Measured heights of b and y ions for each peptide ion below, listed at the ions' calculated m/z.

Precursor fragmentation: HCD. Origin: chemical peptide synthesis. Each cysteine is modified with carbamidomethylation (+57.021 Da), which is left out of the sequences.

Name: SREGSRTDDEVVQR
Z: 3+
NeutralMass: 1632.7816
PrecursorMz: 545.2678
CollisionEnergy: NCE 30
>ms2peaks
445.210 67% = b8 2+
502.723 100% = b9 2+
630.357 33% = y5
666.313 33% = b12 2+
695.831 33% = y12 2+
730.342 33% = b13 2+
745.384 33% = y6

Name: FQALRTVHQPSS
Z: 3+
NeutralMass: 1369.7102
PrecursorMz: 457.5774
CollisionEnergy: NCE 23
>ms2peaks
106.050 7% = y1
193.082 3% = y2
276.134 24% = b2
290.135 24% = y3
347.171 2% = b3
418.193 3% = y4
456.238 2% = y8 2+
477.269 7% = b8 2+
512.780 6% = y9 2+
541.299 29% = b9 2+
548.299 100% = y10 2+
589.825 2% = b10 2+
612.328 28% = y11 2+
633.341 12% = b11 2+
816.473 1% = b7
953.532 2% = b8

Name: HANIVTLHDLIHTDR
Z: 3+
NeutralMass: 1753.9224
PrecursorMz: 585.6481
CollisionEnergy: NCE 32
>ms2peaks
175.119 67% = y1
209.103 71% = b2
264.630 9% = y4 2+
318.677 7% = b6 2+
323.146 13% = b3
391.194 20% = y3
436.230 24% = b4
443.748 22% = b8 2+
501.262 100% = b9 2+
503.757 51% = y8 2+
528.253 62% = y4
535.299 22% = b5
557.804 29% = b10 2+
560.299 13% = y9 2+
610.823 13% = y10 2+
636.346 20% = b6
641.337 42% = y5
660.357 27% = y11 2+
682.875 7% = b12 2+
716.899 13% = y12 2+
749.430 20% = b7
754.421 38% = y6
773.920 36% = y13 2+
809.439 33% = y14 2+
869.448 78% = y7
886.489 7% = b8
1001.516 20% = b9
1006.506 42% = y8
1119.591 11% = y9
1220.638 16% = y10

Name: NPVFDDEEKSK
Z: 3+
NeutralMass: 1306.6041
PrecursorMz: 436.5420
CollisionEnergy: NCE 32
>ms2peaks
147.113 24% = y1
181.624 3% = y3 2+
212.103 10% = b2
234.145 36% = y2
246.145 9% = y4 2+
310.666 10% = y5 2+
311.171 11% = b3
362.240 25% = y3
368.180 43% = y6 2+
425.693 100% = y7 2+
458.240 2% = b4
491.282 31% = y4
499.227 43% = y8 2+
548.761 13% = y9 2+
597.288 5% = y10 2+
620.325 20% = y5
735.352 26% = y6
850.379 41% = y7
997.447 22% = y8
1096.516 2% = y9

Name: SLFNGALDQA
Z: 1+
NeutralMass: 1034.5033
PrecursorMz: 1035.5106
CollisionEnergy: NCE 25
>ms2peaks
201.123 8% = b2
218.114 19% = y2
333.140 18% = y3
348.192 11% = b3
446.225 30% = y4
462.235 19% = b4
517.262 19% = y5
519.256 22% = b5
574.283 41% = y6
590.293 81% = b6
688.326 53% = y7
703.377 69% = b7
818.404 100% = b8
835.394 74% = y8
946.463 64% = b9

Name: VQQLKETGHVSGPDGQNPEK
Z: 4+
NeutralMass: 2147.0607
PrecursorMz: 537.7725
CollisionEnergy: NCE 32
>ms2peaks
147.113 24% = y1
187.108 8% = y3 2+
228.134 42% = b2
244.129 5% = y4 2+
276.155 11% = y2
308.158 1% = y5 2+
341.186 6% = b9 3+
356.193 25% = b3
373.208 100% = y3
374.208 18% = b10 3+
414.235 1% = b7 2+
422.226 9% = b12 3+
442.709 22% = y8 2+
469.277 6% = b4
471.220 10% = y9 2+
487.251 67% = y4
492.920 11% = b14 3+
511.275 42% = b9 2+
511.927 11% = b15 3+
560.604 2% = y16 3+
560.809 18% = b10 2+
564.270 2% = y11 2+
604.325 14% = b11 2+
615.310 20% = y5
632.836 80% = b12 2+
640.985 2% = y18 3+
661.310 2% = y13 2+
672.331 63% = y6
683.671 9% = y19 3+
711.834 2% = y14 2+
726.414 2% = b6
738.876 28% = b14 2+
767.386 37% = b15 2+
787.358 45% = y7
831.416 15% = b16 2+
840.403 2% = y16 2+
884.411 10% = y8
888.437 2% = b17 2+
941.432 11% = y9
1021.543 8% = b9
1028.464 18% = y10
1120.611 7% = b10
1127.533 2% = y11

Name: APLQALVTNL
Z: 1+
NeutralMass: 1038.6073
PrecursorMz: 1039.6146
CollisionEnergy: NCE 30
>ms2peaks
169.097 11% = b2
246.145 4% = y2
282.181 10% = b3
347.193 9% = y3
410.240 100% = b4
481.277 64% = b5
594.361 77% = b6
693.429 48% = b7
794.477 7% = b8
908.520 8% = b9

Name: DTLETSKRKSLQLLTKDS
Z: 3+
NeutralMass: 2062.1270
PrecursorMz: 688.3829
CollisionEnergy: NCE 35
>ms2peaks
106.050 17% = y1
217.082 100% = b2
221.077 40% = y2
330.166 14% = b3
349.172 52% = y3
450.219 30% = y4
459.209 10% = b4
466.246 1% = b8 2+
530.293 6% = b9 2+
560.256 3% = b5
563.304 10% = y5
573.809 1% = b10 2+
630.351 5% = b11 2+
676.388 10% = y6
694.381 13% = b12 2+
708.930 3% = y12 2+
752.446 9% = y13 2+
802.970 19% = y14 2+
804.446 3% = y7
807.465 21% = b14 2+
857.989 16% = b15 2+
867.491 22% = y15 2+
922.036 5% = b16 2+
924.033 12% = y16 2+
1059.579 3% = b9

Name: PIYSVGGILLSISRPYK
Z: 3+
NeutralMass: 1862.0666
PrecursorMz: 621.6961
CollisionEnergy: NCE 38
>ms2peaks
147.113 17% = y1
211.144 42% = b2
374.207 13% = b3
382.227 2% = y6 2+
407.229 14% = y3
425.743 7% = y7 2+
461.239 8% = b4
482.285 2% = y8 2+
560.308 2% = b5
563.330 3% = y4
617.329 2% = b6
650.362 34% = y5
674.351 17% = b7
745.440 6% = y14 2+
763.446 26% = y6
787.435 14% = b8
826.972 2% = y15 2+
850.478 100% = y7
900.519 2% = b9
963.562 61% = y8
1076.646 41% = y9
1189.730 3% = y10
1246.752 7% = y11
1303.773 17% = y12
1402.842 2% = y13

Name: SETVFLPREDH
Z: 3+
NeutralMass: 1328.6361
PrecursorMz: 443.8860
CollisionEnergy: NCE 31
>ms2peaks
156.077 24% = y1
217.082 65% = b2
271.104 7% = y2
318.130 8% = b3
327.154 30% = y5 2+
383.696 28% = y6 2+
457.230 71% = y7 2+
506.764 22% = y8 2+
556.247 3% = y4
557.288 15% = y9 2+
653.300 100% = y5
766.384 31% = y6
913.453 66% = y7
1012.521 2% = y8

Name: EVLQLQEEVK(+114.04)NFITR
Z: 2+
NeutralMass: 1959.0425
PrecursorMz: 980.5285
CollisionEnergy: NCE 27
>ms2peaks
175.119 16% = y1
229.118 32% = b2
276.167 32% = y2
342.202 21% = b3
389.251 21% = y3
470.261 43% = b4
536.319 21% = y4
583.345 34% = b5
650.362 59% = y5
689.360 7% = y10 2+
711.404 16% = b6
745.902 21% = y11 2+
809.931 31% = y12 2+
840.446 16% = b7
866.473 65% = y13 2+
892.500 71% = y6
916.007 4% = y14 2+
969.489 15% = b8
991.568 37% = y7
1068.557 15% = b9
1120.611 57% = y8
1249.654 88% = y9
1310.695 8% = b10
1377.712 100% = y10
1424.738 3% = b11
1490.796 67% = y11
1571.806 3% = b12
1618.855 13% = y12
1684.891 3% = b13
1731.939 3% = y13
1785.938 2% = b14

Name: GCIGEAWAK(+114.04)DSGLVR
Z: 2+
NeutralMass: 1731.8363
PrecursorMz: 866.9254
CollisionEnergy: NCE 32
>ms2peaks
175.119 17% = y1
218.059 70% = b2
274.187 7% = y2
331.143 9% = b3
387.271 2% = y3
388.165 8% = b4
444.293 8% = y4
444.749 2% = y7 2+
480.267 3% = y8 2+
517.208 5% = b5
531.325 53% = y5
573.307 7% = y9 2+
588.245 7% = b6
608.825 6% = y10 2+
646.352 38% = y6
673.347 2% = y11 2+
701.857 6% = y12 2+
730.335 2% = b13 2+
758.399 5% = y13 2+
774.324 5% = b7
838.415 1% = y14 2+
845.361 4% = b8
888.490 50% = y7
959.527 100% = y8
1087.499 2% = b9
1145.606 97% = y9
1216.643 73% = y10
1345.686 22% = y11
1402.707 62% = y12
1515.791 12% = y13

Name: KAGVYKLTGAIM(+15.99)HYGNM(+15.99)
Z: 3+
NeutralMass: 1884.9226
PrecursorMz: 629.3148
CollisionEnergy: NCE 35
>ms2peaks
166.053 100% = y1
200.139 16% = b2
257.161 4% = b3
280.096 24% = y2
337.118 16% = y3
356.229 24% = b4
380.739 8% = b7 2+
431.263 8% = b8 2+
495.293 8% = b10 2+
500.181 20% = y4
519.293 32% = b5
637.240 20% = y5
647.388 28% = b6
684.326 4% = y12 2+
693.882 8% = b13 2+
760.472 8% = b7
784.275 8% = y6
879.421 8% = y16 2+
1025.418 12% = y9
1126.466 8% = y10